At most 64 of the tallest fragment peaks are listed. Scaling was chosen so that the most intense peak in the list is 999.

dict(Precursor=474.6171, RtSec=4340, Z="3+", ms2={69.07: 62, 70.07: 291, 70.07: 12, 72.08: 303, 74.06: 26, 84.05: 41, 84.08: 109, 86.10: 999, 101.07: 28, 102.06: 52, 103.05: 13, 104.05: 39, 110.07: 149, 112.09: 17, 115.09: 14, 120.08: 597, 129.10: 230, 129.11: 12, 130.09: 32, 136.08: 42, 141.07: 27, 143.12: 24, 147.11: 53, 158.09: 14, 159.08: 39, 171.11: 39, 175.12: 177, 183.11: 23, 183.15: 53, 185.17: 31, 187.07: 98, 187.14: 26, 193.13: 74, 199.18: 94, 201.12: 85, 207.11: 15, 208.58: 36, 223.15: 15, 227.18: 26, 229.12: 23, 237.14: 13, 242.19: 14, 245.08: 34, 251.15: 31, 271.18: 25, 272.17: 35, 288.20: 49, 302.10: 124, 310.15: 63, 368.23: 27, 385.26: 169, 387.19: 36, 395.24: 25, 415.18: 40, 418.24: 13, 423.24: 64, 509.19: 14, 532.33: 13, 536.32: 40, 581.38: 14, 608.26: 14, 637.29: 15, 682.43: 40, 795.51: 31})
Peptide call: IGEDIVITAHILK 99%
Modifications: none | Formula: C65H112N16O19 | Theoretical neutral mass: 1420.8290 Da | Precursor mass error: +0.4 ppm | Bonds covered: 7 of 12 | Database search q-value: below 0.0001 | Protein match: Thioesterase domain-containing protein (ACOT13, A0ABI7ZDU6) | Position in protein: 96-108 | Species: Felis catus | Measured neutral mass: 1420.829 Da
Identified fragments:
V immonium: 72.08
y1^2: 74.06
E-H2O immonium: 84.05
K-NH3 immonium: 84.08
L/I immonium: 86.10
E immonium: 102.06
H immonium: 110.07
y1-H2O: 129.10
y1-NH3: 130.09
a2: 143.12
y1: 147.11
b2: 171.11
y3^2: 187.14
y2-H2O: 242.19
internal GED: 302.10
internal TAH: 310.15
a4: 387.19
b4: 415.18
internal ITAH: 423.24
y5: 581.38
y6: 682.43
y7: 795.51

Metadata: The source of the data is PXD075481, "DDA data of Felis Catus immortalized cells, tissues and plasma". Taxonomy: Felis catus. Sample details: material: brain tissue; health: healthy. The enzyme used for digestion was trypsin. The peptide ions were fragmented by HCD; the mass spectrometer was Q Exactive HF.